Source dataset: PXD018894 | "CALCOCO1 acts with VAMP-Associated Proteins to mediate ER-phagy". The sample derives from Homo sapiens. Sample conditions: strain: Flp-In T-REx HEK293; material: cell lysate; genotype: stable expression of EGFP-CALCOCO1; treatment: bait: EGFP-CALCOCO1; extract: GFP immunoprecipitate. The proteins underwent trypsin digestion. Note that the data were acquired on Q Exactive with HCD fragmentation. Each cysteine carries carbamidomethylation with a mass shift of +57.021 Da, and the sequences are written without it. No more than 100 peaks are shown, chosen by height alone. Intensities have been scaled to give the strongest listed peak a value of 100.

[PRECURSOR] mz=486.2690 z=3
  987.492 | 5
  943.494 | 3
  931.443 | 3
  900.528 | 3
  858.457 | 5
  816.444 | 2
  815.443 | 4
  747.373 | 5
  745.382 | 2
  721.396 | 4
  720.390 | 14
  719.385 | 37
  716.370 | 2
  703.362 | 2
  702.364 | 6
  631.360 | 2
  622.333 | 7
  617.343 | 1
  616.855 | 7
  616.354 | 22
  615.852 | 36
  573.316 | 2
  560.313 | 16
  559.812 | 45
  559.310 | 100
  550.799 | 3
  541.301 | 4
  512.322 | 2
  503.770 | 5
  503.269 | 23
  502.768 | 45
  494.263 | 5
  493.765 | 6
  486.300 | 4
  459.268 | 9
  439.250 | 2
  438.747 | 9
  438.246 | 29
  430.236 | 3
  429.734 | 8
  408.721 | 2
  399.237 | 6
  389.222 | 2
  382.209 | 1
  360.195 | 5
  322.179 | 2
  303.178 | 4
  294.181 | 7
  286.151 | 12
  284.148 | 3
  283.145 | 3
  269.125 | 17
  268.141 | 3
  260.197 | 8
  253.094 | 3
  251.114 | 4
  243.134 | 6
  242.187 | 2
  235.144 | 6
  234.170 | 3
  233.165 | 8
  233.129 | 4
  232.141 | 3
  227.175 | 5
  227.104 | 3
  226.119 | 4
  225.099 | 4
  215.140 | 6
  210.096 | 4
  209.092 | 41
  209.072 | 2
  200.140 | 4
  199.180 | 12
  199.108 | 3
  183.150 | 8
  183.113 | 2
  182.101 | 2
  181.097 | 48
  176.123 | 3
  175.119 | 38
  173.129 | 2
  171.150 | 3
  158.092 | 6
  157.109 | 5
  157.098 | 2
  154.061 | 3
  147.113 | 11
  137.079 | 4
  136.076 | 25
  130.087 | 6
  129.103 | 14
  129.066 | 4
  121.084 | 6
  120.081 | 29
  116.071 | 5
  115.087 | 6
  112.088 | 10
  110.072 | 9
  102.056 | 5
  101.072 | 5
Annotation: 101.072 -> immonium Q; 102.056 -> a1; 112.088 -> immonium R-17; 129.103 -> internal GV-28; 136.076 -> immonium Y; 137.079 -> immonium Y 13C; 157.098 -> internal GV; 157.109 -> y1-18; 158.092 -> y1-17; 175.119 -> y1; 176.123 -> y1 13C; 199.108 -> a2; 199.180 -> internal IL-28; 209.092 -> b2-18; 210.096 -> b2-18 13C; 215.140 -> internal LE-28; 227.104 -> b2; 227.175 -> internal IL; 243.134 -> internal LE; 286.151 -> y2-17; 303.178 -> y2; 322.179 -> b3-18; 360.195 -> y6^2; 399.237 -> internal LER; 429.734 -> y7-17^2; 430.236 -> y7-17^2 13C; 438.246 -> y7^2; 438.747 -> y7^2 13C; 439.250 -> y7^2 13C2; 459.268 -> y4; 493.765 -> y8-18^2; 494.263 -> y8-18^2 13C; 502.768 -> y8^2; 503.269 -> y8^2 13C; 503.770 -> y8^2 13C2; 512.322 -> internal ILER; 550.799 -> y9-17^2; 559.310 -> y9^2; 559.812 -> y9^2 13C; 560.313 -> y9^2 13C2; 615.852 -> y10^2; 616.354 -> y10^2 13C; 616.855 -> y10^2 13C2; 622.333 -> y5; 702.364 -> y6-17; 703.362 -> y6-17 13C; 719.385 -> y6; 720.390 -> y6 13C; 721.396 -> y6 13C2; 858.457 -> y7-17
Candidate peptides:
  EPILERPYGVQR | 0.99
Modifications: none; Chemical formula: C65H105N19O19; Theoretical neutral mass: 1455.7834 Da; Precursor error: +1.2 ppm; Protein's organism: Homo sapiens